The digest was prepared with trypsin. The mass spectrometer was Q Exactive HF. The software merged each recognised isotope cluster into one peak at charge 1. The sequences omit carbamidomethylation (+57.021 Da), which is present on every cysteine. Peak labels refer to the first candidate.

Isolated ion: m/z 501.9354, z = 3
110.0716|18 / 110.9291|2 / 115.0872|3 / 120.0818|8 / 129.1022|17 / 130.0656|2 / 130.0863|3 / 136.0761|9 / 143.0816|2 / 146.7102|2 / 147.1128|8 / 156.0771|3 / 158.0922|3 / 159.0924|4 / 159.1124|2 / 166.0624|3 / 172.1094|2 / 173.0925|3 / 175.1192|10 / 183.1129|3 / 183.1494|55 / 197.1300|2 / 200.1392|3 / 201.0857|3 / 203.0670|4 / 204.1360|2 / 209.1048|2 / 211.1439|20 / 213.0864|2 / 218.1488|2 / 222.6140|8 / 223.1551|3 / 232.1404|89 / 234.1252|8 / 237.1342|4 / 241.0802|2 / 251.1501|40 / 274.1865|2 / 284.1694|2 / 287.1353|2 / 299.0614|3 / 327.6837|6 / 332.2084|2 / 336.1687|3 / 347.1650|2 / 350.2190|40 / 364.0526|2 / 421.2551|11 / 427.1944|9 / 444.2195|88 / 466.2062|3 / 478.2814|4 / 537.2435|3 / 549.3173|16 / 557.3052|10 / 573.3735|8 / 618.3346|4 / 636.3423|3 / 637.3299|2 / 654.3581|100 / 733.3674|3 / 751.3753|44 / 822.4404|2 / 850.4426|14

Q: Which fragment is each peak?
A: 175.12 y1 +R, 232.14 y2 +G, 347.17 y3 +D, 444.22 y4 +P, 222.61 y4^2, 557.31 y5 +L, 654.36 y6 +P, 327.68 y6^2, 251.15 b2 +LH, 350.22 b3 +V, 421.26 b4 +A, 478.28 b5 +G, 549.32 b6 +A, 636.34 b7 +S, 751.38 b8 +D, 850.44 b9 +V, 158.09 y1-NH3, 427.19 y4-NH3, 637.33 y6-NH3, 332.21 b3-H2O, 618.33 b7-H2O, 733.37 b8-H2O, 223.16 a2, 183.15 int. PL-CO, 197.13 int. VP, 203.07 int. SD, 211.14 int. PL, 213.09 int. PD, 237.13 int. HV, 287.14 int. AGAS, 110.07 imm H

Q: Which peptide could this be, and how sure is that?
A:
  LHVAGASDVPLPDGR | 99%

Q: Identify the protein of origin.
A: Phosphoinositide phospholipase C (BJF96_g8295, A0AA44WBD1), residues 452 to 466; the same sequence is also encoded elsewhere (other genes: 1).

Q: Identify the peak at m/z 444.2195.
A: m/z 444.2195 represents y4, namely the last 4 residues (PDGR), charge 1+.